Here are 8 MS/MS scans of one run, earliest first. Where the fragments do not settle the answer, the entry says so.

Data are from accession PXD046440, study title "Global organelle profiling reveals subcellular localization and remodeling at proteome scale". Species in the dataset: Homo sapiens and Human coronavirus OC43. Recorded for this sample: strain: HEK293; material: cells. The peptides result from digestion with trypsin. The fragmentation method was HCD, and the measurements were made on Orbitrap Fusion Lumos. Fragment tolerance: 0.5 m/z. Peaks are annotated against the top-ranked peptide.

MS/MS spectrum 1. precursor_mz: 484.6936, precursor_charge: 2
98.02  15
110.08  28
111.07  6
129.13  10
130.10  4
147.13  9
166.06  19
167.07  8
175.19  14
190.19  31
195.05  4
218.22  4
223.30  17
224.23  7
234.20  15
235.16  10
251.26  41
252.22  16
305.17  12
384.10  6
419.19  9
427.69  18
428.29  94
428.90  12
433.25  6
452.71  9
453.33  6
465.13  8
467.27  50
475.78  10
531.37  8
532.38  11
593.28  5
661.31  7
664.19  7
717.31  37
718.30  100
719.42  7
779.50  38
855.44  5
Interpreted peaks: 147.13: y1; 218.22: y2; 465.13: y4; 593.28: y5; 779.50: y7; 190.19: b1; 664.19: b5; 129.13: y1-H2O; 305.17: b2 or y3; 475.78: parent-H2O 2+
Best candidate: (+42.01)-M(+15.99)DAQC(+57.02)SAK
Estimated confidence: 0.90

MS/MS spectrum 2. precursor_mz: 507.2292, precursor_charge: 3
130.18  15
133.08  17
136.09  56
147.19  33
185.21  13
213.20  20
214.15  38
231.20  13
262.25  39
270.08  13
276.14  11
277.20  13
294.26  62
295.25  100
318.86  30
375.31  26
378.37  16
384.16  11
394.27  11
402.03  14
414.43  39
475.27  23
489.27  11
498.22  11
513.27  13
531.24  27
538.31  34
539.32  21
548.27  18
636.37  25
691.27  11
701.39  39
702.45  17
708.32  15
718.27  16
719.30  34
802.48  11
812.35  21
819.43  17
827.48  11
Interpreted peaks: 147.19: y1; 262.25: y2; 375.31: y3; 538.31: y4; 701.39: y5; 531.24: b5; 691.27: b6; 819.43: b7; 130.18: y1-NH3; 384.16: b4-H2O; 513.27: b5-H2O; 136.09: Y immonium; 702.45: y5 isotope
Best candidate: KGESEC(+57.02)QYYIDK
Estimated confidence: 0.99

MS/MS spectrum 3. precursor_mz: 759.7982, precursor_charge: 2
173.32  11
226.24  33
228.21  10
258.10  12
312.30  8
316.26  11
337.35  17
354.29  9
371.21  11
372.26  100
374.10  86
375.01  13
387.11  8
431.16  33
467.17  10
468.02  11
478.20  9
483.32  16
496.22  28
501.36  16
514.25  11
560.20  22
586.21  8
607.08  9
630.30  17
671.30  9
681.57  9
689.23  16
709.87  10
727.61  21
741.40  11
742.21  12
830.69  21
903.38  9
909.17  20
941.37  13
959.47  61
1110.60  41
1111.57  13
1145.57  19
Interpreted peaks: 372.26: y3; 501.36: y4; 630.30: y5; 959.47: y8; 1145.57: y10; 374.10: b3; 431.16: b4; 560.20: b5; 689.23: b6; 258.10: y2-NH3; 354.29: y3-H2O; 483.32: y4-H2O; 741.40: y6-H2O; 371.21: y6-H2O 2+; 671.30: b6-H2O; 742.21: b7-H2O; 375.01: b3 isotope
Best candidate: (-17.03)-QDM(+15.99)GEEAEEEPQK
Estimated confidence: 0.99

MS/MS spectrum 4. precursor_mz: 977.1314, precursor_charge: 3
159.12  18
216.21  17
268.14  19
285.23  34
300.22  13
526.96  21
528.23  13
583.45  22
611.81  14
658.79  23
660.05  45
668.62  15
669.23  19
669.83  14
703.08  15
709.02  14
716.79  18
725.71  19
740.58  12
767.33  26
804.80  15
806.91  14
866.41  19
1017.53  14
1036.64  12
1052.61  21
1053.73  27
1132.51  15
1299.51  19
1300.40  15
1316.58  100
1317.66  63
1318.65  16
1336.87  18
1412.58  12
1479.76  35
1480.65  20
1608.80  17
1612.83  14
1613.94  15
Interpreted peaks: 1316.58: y10; 658.79: y10 2+; 1479.76: y11; 740.58: y11 2+; 1336.87: y21 2+; 300.22: b6 2+; 583.45: y4-NH3; 1299.51: y10-NH3; 1017.53: b9-H2O; 1300.40: y10-NH3 isotope; 1317.66: y10 isotope; 1480.65: y11 isotope
Best candidate: AVSRGQC(+57.02)LYKISSYTSYPMHDFYR
Estimated confidence: 0.60
Close rivals: none of these (prob. 0.40)

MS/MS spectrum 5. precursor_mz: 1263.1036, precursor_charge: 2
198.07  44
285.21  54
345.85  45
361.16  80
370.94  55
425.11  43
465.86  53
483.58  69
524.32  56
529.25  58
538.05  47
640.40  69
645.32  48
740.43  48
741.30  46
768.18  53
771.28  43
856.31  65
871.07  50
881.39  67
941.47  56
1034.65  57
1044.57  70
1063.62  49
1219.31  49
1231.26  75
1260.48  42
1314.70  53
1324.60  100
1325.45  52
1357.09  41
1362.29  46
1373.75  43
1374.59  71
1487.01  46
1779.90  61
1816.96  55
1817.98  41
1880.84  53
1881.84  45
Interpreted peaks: 425.11: y3; 524.32: y4; 881.39: y7; 1324.60: y11; 1880.84: y17; 285.21: b3; 645.32: b6; 856.31: b9-H2O; 1325.45: y11 isotope; 1881.84: y17 isotope
Best candidate: VANC(+57.02)SLGTATIISENLNNEVMM(+15.99)K
Estimated confidence: 0.50
Close rivals: VANC(+57.02)SLGTATIISENLNNEVM(+15.99)MK (prob. 0.40)
The peaks do not settle the modification site.

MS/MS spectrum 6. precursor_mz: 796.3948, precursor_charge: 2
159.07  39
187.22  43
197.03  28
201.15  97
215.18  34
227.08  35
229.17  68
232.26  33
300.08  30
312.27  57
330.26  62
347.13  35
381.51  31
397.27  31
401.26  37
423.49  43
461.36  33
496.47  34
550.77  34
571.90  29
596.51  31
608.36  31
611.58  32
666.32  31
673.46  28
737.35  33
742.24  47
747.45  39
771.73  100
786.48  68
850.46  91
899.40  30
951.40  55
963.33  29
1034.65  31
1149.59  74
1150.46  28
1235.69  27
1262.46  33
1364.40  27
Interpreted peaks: 347.13: y3; 461.36: y4; 608.36: y5; 737.35: y6; 850.46: y7; 963.33: y8; 1034.65: y9; 1149.59: y10; 1262.46: y11; 229.17: b2; 330.26: b3; 742.24: b7; 673.46: y12-H2O 2+; 312.27: b3-H2O; 201.15: a2; 1150.46: y10 isotope
Best candidate: DLTLDALLEM(+15.99)NEAK
Estimated confidence: 0.99

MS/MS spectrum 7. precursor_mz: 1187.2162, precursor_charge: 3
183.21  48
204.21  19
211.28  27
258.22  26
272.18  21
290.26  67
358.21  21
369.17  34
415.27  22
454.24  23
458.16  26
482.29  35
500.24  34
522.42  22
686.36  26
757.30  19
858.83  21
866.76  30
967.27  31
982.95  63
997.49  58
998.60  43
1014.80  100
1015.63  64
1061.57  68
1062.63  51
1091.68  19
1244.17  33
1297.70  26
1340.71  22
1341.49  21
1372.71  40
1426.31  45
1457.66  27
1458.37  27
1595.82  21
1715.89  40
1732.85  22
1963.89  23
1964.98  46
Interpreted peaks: 522.42: y4; 1061.57: y9; 757.30: y13 2+; 1014.80: y19 2+; 1457.66: y29 2+; 1715.89: y33 2+; 290.26: b2; 500.24: b4; 272.18: b2-H2O; 369.17: b3-H2O; 482.29: b4-H2O; 686.36: b6-H2O; 1062.63: y9 isotope
Best candidate: EC(+57.02)PLFGLSGINASSVPTDGSGPSMHPSELIAEM(+15.99)R
Estimated confidence: 0.85
Close rivals: none of these (prob. 0.15)

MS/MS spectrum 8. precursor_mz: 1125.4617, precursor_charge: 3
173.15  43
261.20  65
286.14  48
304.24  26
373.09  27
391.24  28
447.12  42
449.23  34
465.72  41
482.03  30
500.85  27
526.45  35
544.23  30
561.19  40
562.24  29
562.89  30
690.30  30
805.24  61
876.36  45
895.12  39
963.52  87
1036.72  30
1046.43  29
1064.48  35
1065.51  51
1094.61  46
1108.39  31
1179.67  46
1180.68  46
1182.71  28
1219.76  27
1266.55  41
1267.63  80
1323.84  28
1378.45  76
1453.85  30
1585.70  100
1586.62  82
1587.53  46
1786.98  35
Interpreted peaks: 261.20: y2; 447.12: y4; 561.19: y5; 690.30: y6; 805.24: y7; 876.36: y8; 963.52: y9; 1064.48: y10; 1179.67: y11; 1266.55: y12; 1585.70: y15; 304.24: b3; 895.12: b16 2+; 544.23: y5-NH3; 286.14: b3-H2O; 449.23: b4-H2O; 1046.43: b9 or y10-H2O; 1586.62: y15 isotope
Best candidate: SSEYSDDFDSDEIVSLGDFSDTSADENSVNK
Estimated confidence: 0.90